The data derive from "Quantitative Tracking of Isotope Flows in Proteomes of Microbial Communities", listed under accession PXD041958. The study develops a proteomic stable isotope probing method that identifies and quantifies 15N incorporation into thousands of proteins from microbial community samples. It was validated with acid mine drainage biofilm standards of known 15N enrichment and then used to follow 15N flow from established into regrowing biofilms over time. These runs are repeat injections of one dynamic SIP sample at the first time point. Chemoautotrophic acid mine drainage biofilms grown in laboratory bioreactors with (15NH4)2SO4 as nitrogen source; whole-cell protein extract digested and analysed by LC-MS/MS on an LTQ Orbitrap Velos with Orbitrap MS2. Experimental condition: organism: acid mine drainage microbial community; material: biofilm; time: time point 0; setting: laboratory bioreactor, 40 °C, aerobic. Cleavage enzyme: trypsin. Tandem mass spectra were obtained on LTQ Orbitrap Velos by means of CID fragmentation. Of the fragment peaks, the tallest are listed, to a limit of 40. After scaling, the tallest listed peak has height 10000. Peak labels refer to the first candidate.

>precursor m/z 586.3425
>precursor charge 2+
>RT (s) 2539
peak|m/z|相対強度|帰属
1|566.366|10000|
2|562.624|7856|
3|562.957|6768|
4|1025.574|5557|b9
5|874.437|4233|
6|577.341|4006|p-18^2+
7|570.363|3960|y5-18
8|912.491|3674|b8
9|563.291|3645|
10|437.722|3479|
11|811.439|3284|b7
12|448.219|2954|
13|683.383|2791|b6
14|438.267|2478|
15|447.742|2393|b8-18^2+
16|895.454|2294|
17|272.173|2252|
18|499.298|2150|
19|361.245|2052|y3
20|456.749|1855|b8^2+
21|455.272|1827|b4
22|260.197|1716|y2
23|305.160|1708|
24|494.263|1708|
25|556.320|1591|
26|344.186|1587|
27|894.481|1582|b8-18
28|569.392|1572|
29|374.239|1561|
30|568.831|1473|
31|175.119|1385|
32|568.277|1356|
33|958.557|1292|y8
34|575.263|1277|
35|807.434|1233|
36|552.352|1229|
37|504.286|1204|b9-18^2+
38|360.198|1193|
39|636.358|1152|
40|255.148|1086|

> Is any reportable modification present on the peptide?
No.

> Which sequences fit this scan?
GRIQEVQTLK, very strong, 99%